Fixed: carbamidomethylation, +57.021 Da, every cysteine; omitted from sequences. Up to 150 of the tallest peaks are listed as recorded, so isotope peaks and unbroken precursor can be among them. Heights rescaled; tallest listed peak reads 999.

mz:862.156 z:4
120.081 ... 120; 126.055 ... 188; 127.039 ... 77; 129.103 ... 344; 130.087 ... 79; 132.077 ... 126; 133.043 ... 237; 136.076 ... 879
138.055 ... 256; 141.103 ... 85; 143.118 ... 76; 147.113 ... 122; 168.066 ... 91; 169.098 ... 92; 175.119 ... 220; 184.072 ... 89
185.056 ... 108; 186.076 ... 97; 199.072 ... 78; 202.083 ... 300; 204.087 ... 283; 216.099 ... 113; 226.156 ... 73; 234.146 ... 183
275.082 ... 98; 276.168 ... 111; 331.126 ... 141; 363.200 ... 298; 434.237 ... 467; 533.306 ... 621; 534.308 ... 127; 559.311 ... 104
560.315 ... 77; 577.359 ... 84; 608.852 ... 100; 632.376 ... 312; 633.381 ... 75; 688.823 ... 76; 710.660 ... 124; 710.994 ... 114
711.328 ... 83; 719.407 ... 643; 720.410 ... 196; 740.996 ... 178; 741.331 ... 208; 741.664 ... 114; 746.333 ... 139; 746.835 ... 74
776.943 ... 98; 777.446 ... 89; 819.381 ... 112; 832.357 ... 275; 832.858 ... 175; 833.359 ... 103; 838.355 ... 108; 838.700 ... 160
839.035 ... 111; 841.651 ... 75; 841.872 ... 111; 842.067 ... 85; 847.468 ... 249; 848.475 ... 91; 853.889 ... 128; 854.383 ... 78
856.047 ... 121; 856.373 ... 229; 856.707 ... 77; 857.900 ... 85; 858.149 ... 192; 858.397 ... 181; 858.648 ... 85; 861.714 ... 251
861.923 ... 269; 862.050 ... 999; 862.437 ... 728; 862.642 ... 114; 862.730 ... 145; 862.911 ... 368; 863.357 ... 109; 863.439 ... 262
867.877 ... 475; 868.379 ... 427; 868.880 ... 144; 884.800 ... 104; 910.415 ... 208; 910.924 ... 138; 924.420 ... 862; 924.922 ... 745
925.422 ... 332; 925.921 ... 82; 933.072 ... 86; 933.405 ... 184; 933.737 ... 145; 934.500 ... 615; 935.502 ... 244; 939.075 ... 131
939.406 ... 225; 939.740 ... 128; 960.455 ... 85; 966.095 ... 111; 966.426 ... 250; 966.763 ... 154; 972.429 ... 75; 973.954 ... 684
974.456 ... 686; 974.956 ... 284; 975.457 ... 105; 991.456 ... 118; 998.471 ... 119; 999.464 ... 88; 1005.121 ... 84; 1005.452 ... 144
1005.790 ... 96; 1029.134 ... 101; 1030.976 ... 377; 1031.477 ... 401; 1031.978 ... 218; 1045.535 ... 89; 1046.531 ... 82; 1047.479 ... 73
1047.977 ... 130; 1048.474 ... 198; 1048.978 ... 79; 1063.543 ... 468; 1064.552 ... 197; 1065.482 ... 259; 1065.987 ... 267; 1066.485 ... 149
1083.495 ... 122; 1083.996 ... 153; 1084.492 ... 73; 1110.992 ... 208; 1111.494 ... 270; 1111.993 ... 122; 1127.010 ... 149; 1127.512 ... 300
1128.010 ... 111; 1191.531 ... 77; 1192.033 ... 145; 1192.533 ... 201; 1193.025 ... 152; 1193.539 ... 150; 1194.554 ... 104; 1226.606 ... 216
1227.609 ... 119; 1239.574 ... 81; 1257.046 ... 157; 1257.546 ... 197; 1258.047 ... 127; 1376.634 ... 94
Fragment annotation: 175.119 y1 +R, 276.168 y2 +T, 363.200 y3 +S, 434.237 y4 +A, 533.306 y5 +V, 632.376 y6 +V, 719.407 y7 +S, 847.468 y8 +Q, 934.500 y9 +S, 1063.543 y10 +E, 1226.606 y11 +Y, 577.359 b5, 998.471 b8 +CTC, 1239.574 b11 +PSG, 1376.634 b12 +H, 688.823 b12²⁺, 1192.033 b21²⁺, 1045.535 y10-H2O, 857.900 parent-NH3⁴⁺, 133.043 imm C(cam), 136.076 imm Y, 534.308 y5 13C, 633.381 y6 13C, 720.410 y7 13C, 848.475 y8 13C, 858.149 parent-NH3⁴⁺ 13C, 858.397 parent-NH3⁴⁺ 13C2, 858.648 parent-NH3⁴⁺ 13C3, 935.502 y9 13C, 1046.531 y10-H2O 13C, 1064.552 y10 13C, 1192.533 b21²⁺ 13C, 1193.025 b21²⁺ 13C2, 1227.609 y11 13C
Peptide: RHLAVCTCPSGHNGDALVNCYESQSVVASTR [very strong, 99%]
Modifications: only the fixed ones
Elemental formula: C140H225N47O49S3
Theoretical neutral mass: 3444.5721 Da
Matched intensity: 27%
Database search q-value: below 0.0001
Source protein: Bm8 interacting protein 2d-4 (100500751, D5MTP5)
Protein positions: 393-423
Species: Bombyx mori
Order taken from the database: R1-V5, C6-C8, P9-G11, N13-C20

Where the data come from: In terms of species, the sample is from Bombyx mori. Experimental condition: extract: HILIC glycopeptide enrichment, trypsin in-solution digest. Digestion enzyme: trypsin. Recorded with HCD fragmentation (instrument: Q Exactive HF).